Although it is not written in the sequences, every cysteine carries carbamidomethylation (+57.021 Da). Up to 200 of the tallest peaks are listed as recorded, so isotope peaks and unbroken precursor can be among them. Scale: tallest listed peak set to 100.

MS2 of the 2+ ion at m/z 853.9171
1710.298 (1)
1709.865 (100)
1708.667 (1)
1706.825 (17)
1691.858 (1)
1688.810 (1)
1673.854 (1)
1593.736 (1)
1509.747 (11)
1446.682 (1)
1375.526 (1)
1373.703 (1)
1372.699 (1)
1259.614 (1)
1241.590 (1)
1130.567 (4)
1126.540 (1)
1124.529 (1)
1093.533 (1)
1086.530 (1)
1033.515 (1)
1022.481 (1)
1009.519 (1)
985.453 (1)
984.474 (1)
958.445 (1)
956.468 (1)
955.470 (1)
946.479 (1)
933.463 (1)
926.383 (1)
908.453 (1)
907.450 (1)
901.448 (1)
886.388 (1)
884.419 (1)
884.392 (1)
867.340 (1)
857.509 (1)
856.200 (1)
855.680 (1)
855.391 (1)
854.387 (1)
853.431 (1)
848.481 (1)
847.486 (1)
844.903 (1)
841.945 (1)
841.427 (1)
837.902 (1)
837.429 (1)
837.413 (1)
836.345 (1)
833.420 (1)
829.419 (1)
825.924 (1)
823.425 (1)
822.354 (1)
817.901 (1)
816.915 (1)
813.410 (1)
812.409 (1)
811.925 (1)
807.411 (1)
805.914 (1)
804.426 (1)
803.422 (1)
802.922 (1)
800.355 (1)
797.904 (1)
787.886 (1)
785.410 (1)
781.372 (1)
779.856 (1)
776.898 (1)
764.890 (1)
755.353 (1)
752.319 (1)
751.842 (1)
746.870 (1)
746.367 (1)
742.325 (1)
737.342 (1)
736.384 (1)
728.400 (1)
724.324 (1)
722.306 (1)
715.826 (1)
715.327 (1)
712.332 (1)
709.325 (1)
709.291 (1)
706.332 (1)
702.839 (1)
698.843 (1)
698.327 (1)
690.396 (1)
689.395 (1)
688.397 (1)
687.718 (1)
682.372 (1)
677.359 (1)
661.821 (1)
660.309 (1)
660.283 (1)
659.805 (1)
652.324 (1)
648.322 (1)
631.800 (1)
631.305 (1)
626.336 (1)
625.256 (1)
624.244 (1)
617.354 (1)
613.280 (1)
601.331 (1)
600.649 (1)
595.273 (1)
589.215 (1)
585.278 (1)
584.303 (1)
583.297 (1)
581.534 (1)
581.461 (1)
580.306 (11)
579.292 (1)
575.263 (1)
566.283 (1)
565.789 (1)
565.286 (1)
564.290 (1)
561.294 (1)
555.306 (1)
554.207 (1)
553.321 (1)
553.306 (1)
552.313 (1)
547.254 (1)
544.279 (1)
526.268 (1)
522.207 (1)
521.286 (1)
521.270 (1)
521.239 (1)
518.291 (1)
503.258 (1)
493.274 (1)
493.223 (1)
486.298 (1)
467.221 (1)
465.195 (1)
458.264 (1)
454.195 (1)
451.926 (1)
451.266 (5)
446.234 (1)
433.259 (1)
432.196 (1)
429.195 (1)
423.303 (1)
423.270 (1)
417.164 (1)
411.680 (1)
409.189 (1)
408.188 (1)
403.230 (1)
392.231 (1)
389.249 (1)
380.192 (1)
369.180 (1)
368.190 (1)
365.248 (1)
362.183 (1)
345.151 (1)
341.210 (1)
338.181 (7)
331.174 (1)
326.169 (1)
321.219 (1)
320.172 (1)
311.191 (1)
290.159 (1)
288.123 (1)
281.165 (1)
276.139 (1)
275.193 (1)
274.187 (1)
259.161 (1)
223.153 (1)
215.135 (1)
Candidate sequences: {"IFQGHDWVYGTEVR": "very weak, 30%", "LFQGHDWVYGTEVR": "very weak, 30%", "none of these": "weak, 40%"}
These differ only by I and L, which have the same mass.
Measured neutral mass: 1705.820 Da
Fragment ions for the leading candidate:
- 274.187: y2
- 403.230: y3
- 446.234: b4
- 544.279: y5-NH3
- 555.306: a5
- 561.294: y5
- 565.286: b5-H2O
- 566.283: b5-NH3
- 583.297: b5
- 584.303: b5 M+1
- 631.305: y10 2+
- 659.805: y11 2+
- 660.309: y11 2+ M+1
- 698.327: b6
- 715.327: y12-NH3 2+
- 715.826: y12-NH3 2+ M+1
- 823.425: y7
- 844.903: parent-H2O 2+
- 884.392: b7
- 1009.519: y8
- 1124.529: y9
- 1446.682: y12
- 1593.736: y13
- 1706.825: parent

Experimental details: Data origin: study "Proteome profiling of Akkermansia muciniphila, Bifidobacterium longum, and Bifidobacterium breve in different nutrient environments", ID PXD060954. The sample originates from Akkermansia muciniphila ATCC BAA-835. Recorded for this sample: strain: ATCC BAA-835; treatment: monoculture; medium: BHI base medium; material: cell pellet; time: 24 h. The peptides result from digestion with trypsin. Instrument used: timsTOF Pro.